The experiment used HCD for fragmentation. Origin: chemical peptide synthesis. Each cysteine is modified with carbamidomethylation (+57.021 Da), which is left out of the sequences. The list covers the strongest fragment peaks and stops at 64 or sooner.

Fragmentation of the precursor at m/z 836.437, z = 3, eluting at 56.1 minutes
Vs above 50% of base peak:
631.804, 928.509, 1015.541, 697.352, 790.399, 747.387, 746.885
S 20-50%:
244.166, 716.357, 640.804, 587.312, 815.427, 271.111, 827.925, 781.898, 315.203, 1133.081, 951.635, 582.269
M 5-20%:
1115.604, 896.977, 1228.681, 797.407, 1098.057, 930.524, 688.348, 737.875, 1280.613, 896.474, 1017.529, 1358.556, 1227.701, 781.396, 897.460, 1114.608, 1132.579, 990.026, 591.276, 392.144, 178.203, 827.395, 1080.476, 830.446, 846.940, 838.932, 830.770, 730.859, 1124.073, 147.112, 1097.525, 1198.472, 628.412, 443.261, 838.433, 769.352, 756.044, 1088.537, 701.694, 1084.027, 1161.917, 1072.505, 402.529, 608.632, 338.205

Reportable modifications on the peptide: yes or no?
No, none to report.

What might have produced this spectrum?
1. DHGEPSLTATATVLVSLVEGSQAPK (99%)

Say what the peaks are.
y1 at 147.112; y2 at 244.166; y3 at 315.203; y4 at 443.261; y6 at 587.312; y7 at 716.357; y8 at 815.427; y9 at 928.509; y10 at 1015.541; y11 at 1114.608; y12 at 1227.701; b12²⁺ at 591.276; b13 at 1280.613; b13²⁺ at 640.804; b14²⁺ at 697.352; b15²⁺ at 746.885; b16²⁺ at 790.399; b17²⁺ at 846.940; b18²⁺ at 896.474; b23²⁺ at 1132.579; y8-H2O at 797.407; b12-H2O²⁺ at 582.269; b13-H2O²⁺ at 631.804; b14-H2O²⁺ at 688.348; b15-H2O²⁺ at 737.875; b16-H2O²⁺ at 781.396; b22-NH3²⁺ at 1088.537; b23-NH3²⁺ at 1124.073; parent-H2O³⁺ at 830.446; parent-NH3³⁺ at 830.770; b15²⁺+i at 747.387; b18²⁺+i at 896.977; b23²⁺+i at 1133.081